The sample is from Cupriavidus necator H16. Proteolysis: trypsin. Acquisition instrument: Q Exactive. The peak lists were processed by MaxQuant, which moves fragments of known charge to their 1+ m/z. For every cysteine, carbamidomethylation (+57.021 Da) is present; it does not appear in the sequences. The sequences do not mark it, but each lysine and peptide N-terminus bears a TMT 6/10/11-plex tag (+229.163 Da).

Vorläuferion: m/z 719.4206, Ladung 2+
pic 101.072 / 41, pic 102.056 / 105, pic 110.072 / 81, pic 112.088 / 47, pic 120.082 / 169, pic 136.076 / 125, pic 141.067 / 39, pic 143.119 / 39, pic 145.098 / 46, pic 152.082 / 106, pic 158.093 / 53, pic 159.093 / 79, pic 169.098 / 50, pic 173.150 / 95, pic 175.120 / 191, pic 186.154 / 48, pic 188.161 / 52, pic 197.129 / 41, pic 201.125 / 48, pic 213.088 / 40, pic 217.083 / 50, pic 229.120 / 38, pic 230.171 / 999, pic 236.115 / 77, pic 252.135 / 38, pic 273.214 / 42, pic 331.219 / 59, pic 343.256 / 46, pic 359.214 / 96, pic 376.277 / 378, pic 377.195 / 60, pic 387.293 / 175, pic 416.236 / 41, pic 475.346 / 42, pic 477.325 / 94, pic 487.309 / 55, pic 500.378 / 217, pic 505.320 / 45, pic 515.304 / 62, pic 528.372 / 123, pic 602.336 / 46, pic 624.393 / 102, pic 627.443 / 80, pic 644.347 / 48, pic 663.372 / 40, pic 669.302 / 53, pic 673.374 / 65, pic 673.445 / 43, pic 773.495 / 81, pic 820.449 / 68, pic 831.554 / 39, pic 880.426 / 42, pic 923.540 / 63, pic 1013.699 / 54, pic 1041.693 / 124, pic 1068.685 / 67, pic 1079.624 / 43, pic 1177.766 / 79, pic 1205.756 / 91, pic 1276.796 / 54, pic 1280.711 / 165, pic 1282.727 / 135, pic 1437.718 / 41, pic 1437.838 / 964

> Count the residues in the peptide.
Its length is 9 residues.

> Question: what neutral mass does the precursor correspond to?
1436.827 Da, where the mass equals 2 times (m/z − 1.00728).

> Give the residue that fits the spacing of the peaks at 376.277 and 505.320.
The interval measures 129.043 and matches glutamate (E), residue mass 129.043.

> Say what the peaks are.
376.28 y1+ +K
505.32 y2+ +E
923.54 y6+
1079.62 y8+ +GV
359.21 b1+ +E
416.24 b2+ +G
515.30 b3+ +V
602.34 b4+ +S
673.37 b5+ +A
820.45 b6+ +F
331.22 a1+
487.31 a3+
1437.84 p+
102.06 Imm-E
120.08 Imm-F
230.17 intact tag

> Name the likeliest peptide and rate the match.
EGVSAFLEK, very strong, 99%

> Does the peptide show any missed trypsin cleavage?
Zero.